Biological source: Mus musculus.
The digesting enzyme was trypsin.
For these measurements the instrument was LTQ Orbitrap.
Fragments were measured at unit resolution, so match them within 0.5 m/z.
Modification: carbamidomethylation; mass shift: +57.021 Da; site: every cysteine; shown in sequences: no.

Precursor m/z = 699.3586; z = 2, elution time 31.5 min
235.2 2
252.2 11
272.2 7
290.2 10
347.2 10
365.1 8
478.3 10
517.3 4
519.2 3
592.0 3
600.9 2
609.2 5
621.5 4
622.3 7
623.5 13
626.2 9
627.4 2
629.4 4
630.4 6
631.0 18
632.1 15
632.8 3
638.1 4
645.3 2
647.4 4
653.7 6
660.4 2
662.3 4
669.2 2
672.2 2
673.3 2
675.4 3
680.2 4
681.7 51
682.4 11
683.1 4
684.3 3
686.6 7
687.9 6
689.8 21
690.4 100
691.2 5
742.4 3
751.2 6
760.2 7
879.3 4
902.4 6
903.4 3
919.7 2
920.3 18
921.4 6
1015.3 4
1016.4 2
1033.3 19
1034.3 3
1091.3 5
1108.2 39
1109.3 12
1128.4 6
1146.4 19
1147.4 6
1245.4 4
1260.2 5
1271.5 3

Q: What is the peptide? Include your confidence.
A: HNIICLQNDHK[Label:13C(6)] (99%)

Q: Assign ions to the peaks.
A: p-H2O++ at 690.4, b9+ at 1108.2, y8+ at 1033.3, y9+ at 1146.4, y7+ at 920.3, y10++ at 631.0, b10++ at 623.5, b9+ isotope at 1109.3, b2+ at 252.2, b3-H2O+ at 347.2, b4+ at 478.3, y2+ at 290.2, b3+ at 365.1, y6+ at 760.2, b6+ at 751.2, y9-H2O+ at 1128.4, y9+ isotope at 1147.4, y7-H2O+ at 902.4, y7+ isotope at 921.4, b9-NH3+ at 1091.3, b5+ at 638.1, b7+ at 879.3, y8++ at 517.3, b10+ at 1245.4, y8-H2O+ at 1015.3, y6-H2O+ at 742.4, y8+ isotope at 1034.3, y4+ at 519.2

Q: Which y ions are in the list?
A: y2, y4, y6, y7, y8, y9 and y10.

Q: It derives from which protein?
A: 26S proteasome non-ATPase regulatory subunit 9 (Psmd9, Q9CR00), residues 77 to 87.

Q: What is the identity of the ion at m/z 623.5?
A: Peak at m/z 623.5, assigned b10++: the first 10 residues (HNIICLQNDH), charge 2+.